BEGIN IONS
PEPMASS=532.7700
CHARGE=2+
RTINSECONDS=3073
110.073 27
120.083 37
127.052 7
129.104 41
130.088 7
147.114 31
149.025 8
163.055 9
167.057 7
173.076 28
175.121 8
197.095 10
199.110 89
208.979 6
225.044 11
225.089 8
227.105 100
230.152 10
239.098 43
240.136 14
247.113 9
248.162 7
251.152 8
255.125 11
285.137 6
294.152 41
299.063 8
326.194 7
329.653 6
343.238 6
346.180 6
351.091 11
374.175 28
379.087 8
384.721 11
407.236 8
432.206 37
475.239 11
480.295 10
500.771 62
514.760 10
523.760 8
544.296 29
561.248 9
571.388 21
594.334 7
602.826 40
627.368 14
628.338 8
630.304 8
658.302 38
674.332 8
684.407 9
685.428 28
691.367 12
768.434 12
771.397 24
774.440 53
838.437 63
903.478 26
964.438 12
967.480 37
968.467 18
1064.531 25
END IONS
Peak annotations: immonium H (110.073) | immonium F (120.083) | y1-18 (129.104) | y1-17 (130.088) | y1 (147.114) | a2 (199.110) | b2 (227.105) | y2-64 (230.152) | internal HI (251.152) | internal FH (285.137) | y2 (294.152) | b5^2 (329.653) | y3-64 (343.238) | b3 (374.175) | y3 (407.236) | internal FFH (432.206) | y7-18^2 (475.239) | y4-64 (480.295) | parent-64^2 (500.771) | parent-18^2 (523.760) | y4 (544.296) | internal EFFH (561.248) | y5-64 (627.368) | b5 (658.302) | y5 (691.367) | b6 (771.397) | y6-64 (774.440) | y6 (838.437) | y7-64 (903.478) | y7 (967.480) | parent (1064.531)
Peptide candidates:
* PEFFHIM[+15.9949]K - 0.99
Modified residues: oxidation on M7
Formula: C51H73N11O12S
Calculated monoisotopic mass: 1063.5161 Da
Error: +8.8 ppm
Intensity explained: 68%
Cleavages seen: 7 of 7
Protein: L-aminoadipate-semialdehyde dehydrogenase-phosphopantetheinyl transferase (AASDHPPT, Q9NRN7)
Protein positions: 142-149
Neutral mass: 1063.525 Da
Order not shown by the fragments: none

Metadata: Species sampled: Homo sapiens. The experiment used HCD for fragmentation.